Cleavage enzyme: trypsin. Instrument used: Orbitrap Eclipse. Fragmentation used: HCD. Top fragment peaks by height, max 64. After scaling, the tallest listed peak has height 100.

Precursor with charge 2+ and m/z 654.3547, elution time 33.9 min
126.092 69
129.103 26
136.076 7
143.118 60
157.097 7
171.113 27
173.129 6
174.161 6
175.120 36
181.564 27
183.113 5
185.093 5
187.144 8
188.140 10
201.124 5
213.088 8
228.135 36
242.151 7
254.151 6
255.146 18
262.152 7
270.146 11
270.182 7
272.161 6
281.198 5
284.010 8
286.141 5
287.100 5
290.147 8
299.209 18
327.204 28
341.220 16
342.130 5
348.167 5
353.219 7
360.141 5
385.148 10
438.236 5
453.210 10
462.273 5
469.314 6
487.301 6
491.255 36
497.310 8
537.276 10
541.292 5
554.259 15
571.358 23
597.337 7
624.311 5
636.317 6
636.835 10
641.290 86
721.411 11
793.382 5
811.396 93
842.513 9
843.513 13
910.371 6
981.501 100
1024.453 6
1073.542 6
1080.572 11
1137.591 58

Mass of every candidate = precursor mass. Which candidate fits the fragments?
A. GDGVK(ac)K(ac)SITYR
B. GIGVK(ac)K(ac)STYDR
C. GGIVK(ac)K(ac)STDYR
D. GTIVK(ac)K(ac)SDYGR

Answer: B, GIGVK(ac)K(ac)STYDR.

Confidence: highly likely, 90%
Annotation:
- y_7, 981.501
- y_6, 811.396
- y_5, 641.290
- imm K(ac)-17, 126.092
- a_2, 143.118
- y_9, 1137.591
- y_1, 175.120
- b_3, 228.135
- y_7^2+, 491.255
- b_4, 327.204
- b_2, 171.113
- int GV-28, 129.103
- a_4, 299.209
- int K(ac)K(ac), 341.220
- y_4, 554.259
- y_8, 1080.572
- y_3, 453.210
- y_2, 290.147
- b_5, 497.310
- int VK(ac), 270.182
- imm Y, 136.076
- int GV, 157.097
- a_5, 469.314
- y_6-18, 793.382